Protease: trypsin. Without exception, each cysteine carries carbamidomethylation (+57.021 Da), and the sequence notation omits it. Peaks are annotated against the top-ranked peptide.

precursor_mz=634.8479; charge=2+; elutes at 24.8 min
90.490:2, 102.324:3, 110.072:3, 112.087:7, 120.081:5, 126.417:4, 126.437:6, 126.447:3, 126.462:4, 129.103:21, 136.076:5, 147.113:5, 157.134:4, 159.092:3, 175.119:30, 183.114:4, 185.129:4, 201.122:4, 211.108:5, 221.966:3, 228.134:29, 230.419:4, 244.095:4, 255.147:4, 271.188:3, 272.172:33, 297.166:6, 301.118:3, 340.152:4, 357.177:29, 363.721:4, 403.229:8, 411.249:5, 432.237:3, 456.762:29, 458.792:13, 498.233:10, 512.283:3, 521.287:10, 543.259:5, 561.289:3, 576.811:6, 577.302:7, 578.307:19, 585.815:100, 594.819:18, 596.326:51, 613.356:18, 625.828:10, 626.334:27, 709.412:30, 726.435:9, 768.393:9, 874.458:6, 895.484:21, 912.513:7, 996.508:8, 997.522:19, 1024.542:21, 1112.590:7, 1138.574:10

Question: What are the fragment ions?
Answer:
- 596.326: y5-17
- 272.172: y2
- 709.412: y6-17
- 175.119: y1
- 228.134: b2
- 357.177: b3
- 456.762: y7^2
- 626.334: precursor-17^2
- 1024.542: y8-17
- 895.484: y7-17
- 997.522: b8
- 578.307: y9^2
- 613.356: y5
- 1138.574: y9-17
- 521.287: y8^2
- 726.435: y6
- 912.513: y7
- 112.087: imm(R-17)
- 543.259: b4
- 411.249: y3-17
- 211.108: b2-17
- 244.095: internal NE
- 363.721: y6^2
- 255.147: y2-17
- 340.152: b3-17
- 512.283: y8-18^2
- 159.092: imm(W)

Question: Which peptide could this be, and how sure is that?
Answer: INEWLGQRPR (prob. 99%)